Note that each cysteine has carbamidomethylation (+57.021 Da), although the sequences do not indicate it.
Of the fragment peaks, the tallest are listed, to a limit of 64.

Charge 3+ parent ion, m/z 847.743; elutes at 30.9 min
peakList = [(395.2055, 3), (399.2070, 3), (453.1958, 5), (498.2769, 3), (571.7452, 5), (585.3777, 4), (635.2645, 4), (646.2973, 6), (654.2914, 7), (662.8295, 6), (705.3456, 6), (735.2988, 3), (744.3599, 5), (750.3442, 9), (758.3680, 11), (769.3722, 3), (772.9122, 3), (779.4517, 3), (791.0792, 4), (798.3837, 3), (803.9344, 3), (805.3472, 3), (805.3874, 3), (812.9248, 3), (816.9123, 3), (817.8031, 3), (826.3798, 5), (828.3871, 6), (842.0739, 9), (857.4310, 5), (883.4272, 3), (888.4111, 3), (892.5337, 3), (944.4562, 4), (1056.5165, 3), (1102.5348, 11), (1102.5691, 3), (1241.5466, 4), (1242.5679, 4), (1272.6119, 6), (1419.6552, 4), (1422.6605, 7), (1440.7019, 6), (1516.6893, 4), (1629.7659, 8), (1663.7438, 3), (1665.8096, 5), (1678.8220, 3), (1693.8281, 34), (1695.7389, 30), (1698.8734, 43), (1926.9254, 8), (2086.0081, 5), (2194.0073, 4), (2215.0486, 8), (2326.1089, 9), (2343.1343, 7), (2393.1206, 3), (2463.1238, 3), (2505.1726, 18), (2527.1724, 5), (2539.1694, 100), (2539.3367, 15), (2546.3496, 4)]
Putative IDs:
  QAQQELRDWNGLGTSVMEVSHR	strong
Calculated mass: 2540.2190 Da
From protein: Phosphoserine aminotransferase (serC, Q8XEA7)
Residues: 21-42
Protein's organism: Escherichia coli
Precursor neutral mass: 2540.207 Da
Order not fixed by the main ion series: Q1-Q4, E5-N10, G11-L12, G13-T14, M17-E18, S20-R22
Marked peaks: 1102.5348 y10, 758.3680 y6, 842.0739 p-NH3³⁺, 1422.6605 b12-NH3, 1272.6119 y12, 2086.0081 y18, 857.4310 y7, 944.4562 y8, 883.4272 b16-H2O²⁺, 498.2769 y4, 399.2070 y3

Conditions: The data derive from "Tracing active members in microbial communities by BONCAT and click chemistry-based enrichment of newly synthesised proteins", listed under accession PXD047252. Species in the dataset: Saccharomyces cerevisiae and Escherichia coli str. K-12 substr. W3110. Sample details: extract: newly synthesised protein eluate (amino acid-blocked streptavidin beads). Protease used: trypsin. The mass spectrometer was Bruker Daltonics timsTOF series.